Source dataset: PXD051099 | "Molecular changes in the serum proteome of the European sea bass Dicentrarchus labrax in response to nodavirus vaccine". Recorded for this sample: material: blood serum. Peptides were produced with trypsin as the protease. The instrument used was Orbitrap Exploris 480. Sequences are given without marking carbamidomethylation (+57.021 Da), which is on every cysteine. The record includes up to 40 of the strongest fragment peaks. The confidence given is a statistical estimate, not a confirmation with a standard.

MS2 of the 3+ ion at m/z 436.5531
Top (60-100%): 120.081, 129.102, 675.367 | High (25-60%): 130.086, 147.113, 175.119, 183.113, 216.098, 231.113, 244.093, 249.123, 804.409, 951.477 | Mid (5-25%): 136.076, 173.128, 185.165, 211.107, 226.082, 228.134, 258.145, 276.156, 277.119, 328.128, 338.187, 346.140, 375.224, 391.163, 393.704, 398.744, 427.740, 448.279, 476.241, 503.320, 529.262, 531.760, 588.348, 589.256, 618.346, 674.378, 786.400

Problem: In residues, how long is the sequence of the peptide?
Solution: 11 residues in total.

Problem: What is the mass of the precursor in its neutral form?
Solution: 1306.637 Da. Working: subtract the proton mass 1.00728 from the m/z, then multiply by 3.

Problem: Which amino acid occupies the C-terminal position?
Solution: Lysine, symbol K.

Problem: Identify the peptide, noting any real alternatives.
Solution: {"LNEFEGN(deam)KVEK": "firm, 99%"}

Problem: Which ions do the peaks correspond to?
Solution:
120.08 immonium F
129.10 y1-H2O
130.09 y1-NH3
147.11 y1
211.11 b2-NH3
216.10 internal NE-CO
226.08 internal NE-H2O
228.13 b2
244.09 internal NE
249.12 internal EF-CO
258.15 y2-H2O
276.16 y2
277.12 internal EF
338.19 y6++
375.22 y3
391.16 internal NEF
393.70 y7-H2O++
476.24 y8++
503.32 y4
531.76 y9-H2O++
618.35 y5
675.37 y6
786.40 y7-H2O
804.41 y7
951.48 y8

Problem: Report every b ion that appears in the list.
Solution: b2.

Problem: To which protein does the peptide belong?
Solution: Cystatin fetuin-A-type domain-containing protein (ahsg1, A0A8P4FWC9), residues 56 to 66.